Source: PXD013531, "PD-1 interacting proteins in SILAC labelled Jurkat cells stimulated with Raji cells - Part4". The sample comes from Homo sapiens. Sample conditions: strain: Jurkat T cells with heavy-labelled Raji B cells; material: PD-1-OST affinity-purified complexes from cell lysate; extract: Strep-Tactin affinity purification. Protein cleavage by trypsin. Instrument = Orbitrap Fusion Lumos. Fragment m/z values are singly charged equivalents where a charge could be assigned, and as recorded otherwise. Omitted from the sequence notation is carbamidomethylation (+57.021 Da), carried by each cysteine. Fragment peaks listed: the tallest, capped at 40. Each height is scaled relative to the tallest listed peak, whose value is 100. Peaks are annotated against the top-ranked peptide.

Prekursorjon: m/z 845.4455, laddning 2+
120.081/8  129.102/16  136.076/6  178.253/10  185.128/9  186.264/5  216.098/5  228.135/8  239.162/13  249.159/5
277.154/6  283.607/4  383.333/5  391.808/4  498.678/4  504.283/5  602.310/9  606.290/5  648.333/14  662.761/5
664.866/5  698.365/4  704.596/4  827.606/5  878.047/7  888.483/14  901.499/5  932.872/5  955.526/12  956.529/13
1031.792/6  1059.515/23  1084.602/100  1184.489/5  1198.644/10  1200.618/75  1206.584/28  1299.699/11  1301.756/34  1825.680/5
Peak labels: y1 +R(+10.01) 185.128, y8 888.483, y10 +PV 1084.602, y11 +N 1198.644, y12 +T 1299.699, b2 +YL 277.154, b5 +NTN 606.290, y13-H2O(2+) 698.365, a2 249.159, internal GGL 228.135, Imm-Y 136.076
Likeliest peptide: YLNTNPVGGLLEYAR(+10.01)
Probability: 90%
Modified residues: a heavy SILAC label on R15
Calculated mass: 1688.8761 Da
Intensity explained: 35%
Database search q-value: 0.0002
From protein: Double-stranded RNA-specific adenosine deaminase (ADAR, P55265)
Organism: Homo sapiens
Neutral mass: 1688.876 Da
Residues the ladder does not order: Y1-L2, P6-V7, G8-A14